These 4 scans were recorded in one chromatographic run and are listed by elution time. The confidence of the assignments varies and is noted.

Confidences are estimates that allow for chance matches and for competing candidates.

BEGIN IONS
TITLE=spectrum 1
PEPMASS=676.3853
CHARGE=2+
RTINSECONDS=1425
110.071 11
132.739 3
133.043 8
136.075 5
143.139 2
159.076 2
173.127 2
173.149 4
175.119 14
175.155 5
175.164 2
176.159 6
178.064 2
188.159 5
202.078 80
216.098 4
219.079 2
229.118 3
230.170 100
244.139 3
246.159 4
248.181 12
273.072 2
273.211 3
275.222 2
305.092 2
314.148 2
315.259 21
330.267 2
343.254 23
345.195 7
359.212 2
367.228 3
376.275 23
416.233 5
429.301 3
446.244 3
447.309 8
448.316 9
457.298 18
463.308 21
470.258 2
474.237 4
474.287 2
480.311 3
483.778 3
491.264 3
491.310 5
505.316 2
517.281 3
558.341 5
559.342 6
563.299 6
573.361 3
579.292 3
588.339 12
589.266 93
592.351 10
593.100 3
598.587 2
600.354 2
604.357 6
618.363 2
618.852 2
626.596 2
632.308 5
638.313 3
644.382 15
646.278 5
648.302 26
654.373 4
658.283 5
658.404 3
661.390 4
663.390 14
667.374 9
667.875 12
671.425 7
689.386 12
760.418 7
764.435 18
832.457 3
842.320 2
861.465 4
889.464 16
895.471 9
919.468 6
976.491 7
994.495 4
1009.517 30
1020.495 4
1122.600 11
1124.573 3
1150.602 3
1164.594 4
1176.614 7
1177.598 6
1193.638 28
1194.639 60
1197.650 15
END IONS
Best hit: [+229.1629]-INMTAESK[+229.1629] - 0.95
Formula: C52[13C]8H104N12[15N]2O18S
Share of listed intensity explained: 38%
Bonds covered: 7 of 7
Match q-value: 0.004
Observed mass: 1350.756 Da
Annotation: 230.170 -> whole tag; 1009.517 -> y7; 376.275 -> y1; 343.254 -> b1; 463.308 -> y2; 315.259 -> a1; 457.298 -> b2; 764.435 -> y5; 889.464 -> b6; 663.390 -> y4; 588.339 -> b3; 667.875 -> prec-NH3 2+; 689.386 -> b4; 592.351 -> y3; 895.471 -> y6; 667.374 -> prec-H2O 2+; 976.491 -> b7; 760.418 -> b5; 861.465 -> a6; 661.390 -> a4; 429.301 -> a2

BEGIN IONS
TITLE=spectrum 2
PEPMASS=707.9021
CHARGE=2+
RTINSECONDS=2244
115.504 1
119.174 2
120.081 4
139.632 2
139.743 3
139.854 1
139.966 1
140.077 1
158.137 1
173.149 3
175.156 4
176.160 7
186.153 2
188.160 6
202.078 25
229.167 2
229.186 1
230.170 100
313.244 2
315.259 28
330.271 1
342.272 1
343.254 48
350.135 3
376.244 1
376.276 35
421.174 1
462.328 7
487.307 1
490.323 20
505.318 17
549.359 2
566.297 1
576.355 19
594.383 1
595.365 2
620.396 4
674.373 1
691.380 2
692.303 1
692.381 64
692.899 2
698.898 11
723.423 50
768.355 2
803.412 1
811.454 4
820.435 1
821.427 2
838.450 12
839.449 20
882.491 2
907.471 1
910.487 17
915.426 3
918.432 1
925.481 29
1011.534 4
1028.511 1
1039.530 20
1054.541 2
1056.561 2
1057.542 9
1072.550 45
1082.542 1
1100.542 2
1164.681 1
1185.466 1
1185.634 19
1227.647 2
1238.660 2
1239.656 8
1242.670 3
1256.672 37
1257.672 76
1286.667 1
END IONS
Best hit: [+229.1629]-LFSDFAEK[+229.1629] - 0.98
Formula: C61[13C]8H105N11[15N]2O18
Share of listed intensity explained: 69%
Bonds covered: 7 of 7
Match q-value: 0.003
Observed mass: 1413.790 Da
Annotation: 230.170 -> whole tag; 692.381 -> b4; 723.423 -> y4; 343.254 -> b1; 1072.550 -> y7; 376.276 -> y1; 925.481 -> y6; 315.259 -> a1; 490.323 -> b2; 1039.530 -> b7; 839.449 -> b5; 576.355 -> y3; 505.318 -> y2; 910.487 -> b6; 838.450 -> y5; 698.898 -> prec-H2O 2+; 462.328 -> a2; 120.081 -> Imm-F; 1011.534 -> a7; 811.454 -> a5; 350.135 -> int(FSD); 882.491 -> a6; 549.359 -> a3; 1054.541 -> y7-H2O; 487.307 -> y2-H2O; 907.471 -> y6-H2O; 820.435 -> y5-H2O; 674.373 -> b4-H2O; 421.174 -> int(SDFA)

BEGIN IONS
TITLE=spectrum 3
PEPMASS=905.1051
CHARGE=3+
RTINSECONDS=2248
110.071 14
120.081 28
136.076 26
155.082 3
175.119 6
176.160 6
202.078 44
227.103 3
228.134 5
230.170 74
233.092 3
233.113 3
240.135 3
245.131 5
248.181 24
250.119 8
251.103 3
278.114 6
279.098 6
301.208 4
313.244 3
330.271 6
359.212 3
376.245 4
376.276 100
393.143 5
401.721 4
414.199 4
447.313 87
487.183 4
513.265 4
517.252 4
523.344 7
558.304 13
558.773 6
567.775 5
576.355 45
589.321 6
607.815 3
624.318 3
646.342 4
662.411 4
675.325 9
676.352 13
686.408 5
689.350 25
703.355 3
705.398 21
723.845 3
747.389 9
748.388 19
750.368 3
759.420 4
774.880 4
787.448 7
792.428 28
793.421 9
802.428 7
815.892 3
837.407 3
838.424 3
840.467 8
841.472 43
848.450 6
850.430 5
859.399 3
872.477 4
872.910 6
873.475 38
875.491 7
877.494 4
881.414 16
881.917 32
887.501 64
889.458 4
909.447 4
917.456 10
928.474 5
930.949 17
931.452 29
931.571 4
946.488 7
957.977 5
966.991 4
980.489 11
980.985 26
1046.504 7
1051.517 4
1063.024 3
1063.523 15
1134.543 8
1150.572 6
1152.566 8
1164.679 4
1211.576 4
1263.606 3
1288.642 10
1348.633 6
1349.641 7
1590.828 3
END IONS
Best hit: [+229.1629]-GYVLTC[+57.0215]QC[+57.0215]HPTTNVVMLNYDV - 0.45
Observed mass: 2712.293 Da
Annotation: 230.170 -> whole tag; 881.917 -> b13 2+ isotope; 931.452 -> b14 2+ isotope; 136.076 -> Imm-Y; 930.949 -> b14 2+; 881.414 -> b13 2+; 110.071 -> Imm-H; 980.489 -> b15 2+; 1349.641 -> b9 isotope; 1150.572 -> b18-H2O 2+; 872.910 -> b13-NH3 2+; 1348.633 -> b9; 1211.576 -> b8; 662.411 -> b4; 233.113 -> y2

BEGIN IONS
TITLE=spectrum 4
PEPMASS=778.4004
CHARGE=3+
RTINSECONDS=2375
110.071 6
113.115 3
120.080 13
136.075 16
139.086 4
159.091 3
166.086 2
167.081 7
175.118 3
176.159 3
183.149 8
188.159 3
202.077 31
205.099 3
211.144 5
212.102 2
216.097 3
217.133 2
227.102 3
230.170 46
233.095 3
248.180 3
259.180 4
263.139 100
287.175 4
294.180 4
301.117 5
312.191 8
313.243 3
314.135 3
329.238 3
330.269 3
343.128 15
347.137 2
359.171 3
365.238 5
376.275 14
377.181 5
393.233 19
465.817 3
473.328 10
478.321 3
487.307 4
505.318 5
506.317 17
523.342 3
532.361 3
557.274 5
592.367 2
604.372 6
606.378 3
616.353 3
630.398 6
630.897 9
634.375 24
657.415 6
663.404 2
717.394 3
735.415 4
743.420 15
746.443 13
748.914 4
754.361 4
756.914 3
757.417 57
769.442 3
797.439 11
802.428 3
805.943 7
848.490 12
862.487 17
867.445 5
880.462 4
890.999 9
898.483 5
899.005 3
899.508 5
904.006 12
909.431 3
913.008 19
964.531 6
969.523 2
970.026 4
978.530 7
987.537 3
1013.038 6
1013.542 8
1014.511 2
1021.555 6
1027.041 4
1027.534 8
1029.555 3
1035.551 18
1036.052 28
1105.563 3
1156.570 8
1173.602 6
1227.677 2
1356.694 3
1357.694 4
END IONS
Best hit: [+229.1629]-METYLFNEGFNTPSPK[+229.1629] - 0.50
Observed mass: 2332.179 Da
Annotation: 230.170 -> whole tag; 136.075 -> Imm-Y; 376.275 -> y1; 120.080 -> Imm-F; 473.328 -> y2; 657.415 -> y4; 867.445 -> b5; 754.361 -> b4; 1014.511 -> b6

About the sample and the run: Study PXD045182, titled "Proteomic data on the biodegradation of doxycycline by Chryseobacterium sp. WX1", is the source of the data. The sample is from Chryseobacterium sp. P567. A doxycycline-degrading bacterium, Chryseobacterium sp. WX1, was studied to understand the molecular basis of doxycycline degradation. Cells were grown in triplicate in degradation medium with or without doxycycline (50 mg/L) for 24 h, and proteomes were compared by TMT-labelled quantitative proteomics, with the pooled TMT sample fractionated into 14 runs. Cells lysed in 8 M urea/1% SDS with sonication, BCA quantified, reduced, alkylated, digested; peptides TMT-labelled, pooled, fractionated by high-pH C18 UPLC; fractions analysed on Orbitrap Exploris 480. The sample: strain: WX1; material: cells; time: 24 h; medium: doxycycline degradation medium. The proteins underwent trypsin digestion. Spectra were acquired by HCD fragmentation; the instrument was Orbitrap Exploris 480.